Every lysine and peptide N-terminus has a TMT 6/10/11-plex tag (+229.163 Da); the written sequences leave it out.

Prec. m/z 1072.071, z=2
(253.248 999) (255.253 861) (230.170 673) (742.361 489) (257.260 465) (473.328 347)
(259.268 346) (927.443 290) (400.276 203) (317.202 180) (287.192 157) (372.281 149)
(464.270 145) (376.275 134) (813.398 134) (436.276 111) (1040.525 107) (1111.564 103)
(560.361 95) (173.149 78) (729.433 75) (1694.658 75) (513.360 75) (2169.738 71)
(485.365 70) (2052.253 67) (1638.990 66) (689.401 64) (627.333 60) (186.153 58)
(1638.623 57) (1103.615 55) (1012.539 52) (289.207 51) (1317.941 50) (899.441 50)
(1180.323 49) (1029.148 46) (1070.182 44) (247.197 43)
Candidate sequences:
* SFYDANLALTEESPK (0.99)
Modifications: only the fixed ones
Theoretical neutral mass: 2142.1250 Da
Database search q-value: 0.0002
Precursor neutral mass: 2142.127 Da
Interpreted peaks:
230.17: cleaved tag
742.36: b4
473.33: y2
927.44: b6
317.20: b1
464.27: b2
376.28: y1
813.40: b5
436.28: a2
1040.53: b7
1111.56: b8
560.36: y3
689.40: y4
627.33: b3
1103.62: y8
289.21: a1
899.44: a6

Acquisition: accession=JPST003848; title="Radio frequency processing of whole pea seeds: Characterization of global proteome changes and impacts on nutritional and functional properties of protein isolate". The sample was obtained from Lathyrus oleraceus subsp. oleraceus. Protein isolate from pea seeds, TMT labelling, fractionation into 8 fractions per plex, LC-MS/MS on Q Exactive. Conditions of this sample: material: seed protein isolate. Protein digestion was performed with trypsin. Spectra were acquired on Q Exactive.